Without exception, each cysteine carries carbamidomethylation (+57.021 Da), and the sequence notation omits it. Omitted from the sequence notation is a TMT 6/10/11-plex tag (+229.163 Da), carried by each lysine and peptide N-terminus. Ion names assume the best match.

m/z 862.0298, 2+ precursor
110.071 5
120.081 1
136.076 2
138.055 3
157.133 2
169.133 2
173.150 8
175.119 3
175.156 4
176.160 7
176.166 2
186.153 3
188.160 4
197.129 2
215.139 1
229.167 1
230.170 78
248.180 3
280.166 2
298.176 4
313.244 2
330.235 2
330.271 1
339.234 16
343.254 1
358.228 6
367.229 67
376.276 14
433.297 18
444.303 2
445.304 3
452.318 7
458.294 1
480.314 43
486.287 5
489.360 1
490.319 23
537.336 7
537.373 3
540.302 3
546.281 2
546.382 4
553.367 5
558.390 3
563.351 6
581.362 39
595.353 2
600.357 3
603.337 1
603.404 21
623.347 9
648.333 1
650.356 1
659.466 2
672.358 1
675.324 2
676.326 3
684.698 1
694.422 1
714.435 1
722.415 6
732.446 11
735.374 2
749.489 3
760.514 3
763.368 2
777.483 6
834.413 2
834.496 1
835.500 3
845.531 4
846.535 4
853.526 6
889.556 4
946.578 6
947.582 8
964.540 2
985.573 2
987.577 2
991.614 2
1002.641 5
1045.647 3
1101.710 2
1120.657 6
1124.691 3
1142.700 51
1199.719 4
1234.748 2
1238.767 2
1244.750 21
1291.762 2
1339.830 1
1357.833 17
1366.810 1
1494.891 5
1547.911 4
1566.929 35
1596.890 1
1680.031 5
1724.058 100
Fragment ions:
110.071 imm H
169.133 int. PV-CO
197.129 int. PV
215.139 int. LT
230.170 intact tag
280.166 int. TPV-H2O
298.176 int. TPV
339.234 a1+
367.229 b1+
376.276 y1+
433.297 y2+
452.318 a2+
480.314 b2+
490.319 y3+
540.302 int. PVTLE
553.367 a3+
563.351 b3-H2O+
581.362 b3+
603.404 y4+
714.435 y5-H2O+
732.446 y5+
749.489 a5+
777.483 b5+
845.531 y6+
846.535 y6+ isotope
946.578 y7+
991.614 b7+
1045.647 y8+
1120.657 b8+
1124.691 y9-H2O+
1142.700 y9+
Likeliest peptide: HLTPVTLELGGK
Confidence: 99%
Modified residues: only the fixed ones; Elemental formula: C73[13C]8H137N17[15N]2O21; Matched intensity: 55%; Bonds covered: 11 of 11

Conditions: The origin of the sample is Homo sapiens. Experimental condition: material: esophageal biopsy; multiplexed: Barrett's esophagus, paired adjacent normal and non-Barrett's control biopsies. Cleaved with trypsin. Data were collected on Q Exactive HF-X. Fragment peaks have been charge-reduced to 1+ wherever their charge could be determined.